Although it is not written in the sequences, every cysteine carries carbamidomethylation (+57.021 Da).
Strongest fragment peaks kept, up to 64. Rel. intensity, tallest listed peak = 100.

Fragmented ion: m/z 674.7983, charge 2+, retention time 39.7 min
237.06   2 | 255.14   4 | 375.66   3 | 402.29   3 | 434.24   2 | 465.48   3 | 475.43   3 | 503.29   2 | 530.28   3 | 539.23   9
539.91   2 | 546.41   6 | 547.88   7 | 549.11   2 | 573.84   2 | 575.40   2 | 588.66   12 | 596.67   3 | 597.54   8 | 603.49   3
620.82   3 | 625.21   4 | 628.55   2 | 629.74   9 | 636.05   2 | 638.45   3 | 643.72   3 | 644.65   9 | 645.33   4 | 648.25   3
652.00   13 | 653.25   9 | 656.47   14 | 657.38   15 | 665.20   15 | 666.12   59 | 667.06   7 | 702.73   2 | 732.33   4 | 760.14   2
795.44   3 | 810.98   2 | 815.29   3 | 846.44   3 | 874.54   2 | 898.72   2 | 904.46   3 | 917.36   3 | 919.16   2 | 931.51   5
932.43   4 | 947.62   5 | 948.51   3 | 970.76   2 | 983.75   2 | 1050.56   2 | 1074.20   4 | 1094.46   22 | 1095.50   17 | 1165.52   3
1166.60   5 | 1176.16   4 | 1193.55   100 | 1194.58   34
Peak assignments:
255.14 y2 +VH
402.29 y3 +F
503.29 y4 +T
931.51 y8
732.33 b6
846.44 b7 +N
1094.46 b9 +TF
1193.55 b10 +V
237.06 y2-H2O
1165.52 a10
666.12 p-H2O 2+
1095.50 b9 M+1
1194.58 b10 M+1
Candidate: TRCGPCNTFVH (prob. 99%)
Modifications: only the fixed ones
Formula: C55H85N19O17S2
Precursor error: +0.6 ppm
Bond coverage: 6 of 10
Residues whose order the peaks leave open: T1-C3, G4-C6

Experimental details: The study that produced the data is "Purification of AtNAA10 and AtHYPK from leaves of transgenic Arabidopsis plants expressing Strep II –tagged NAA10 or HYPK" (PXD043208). This one is from Arabidopsis thaliana. Leaf proteins extracted in Tris buffer, Strep-Tactin XT affinity purification, biotin elution, SDS-PAGE whole-lane in-gel trypsin digestion; nanoLC C18 60 min gradient, Q Exactive HF data-dependent MS/MS, Proteome Discoverer Sequest HT. Sample conditions: material: leaf; time: 6 weeks after germination; medium: soil, short-day; extract: Strep-Tactin XT affinity pull-down eluate. Digestion enzyme: trypsin. Spectra were recorded on Q Exactive HF using CID fragmentation. Fragment masses are of low resolution, good to about 0.5 m/z.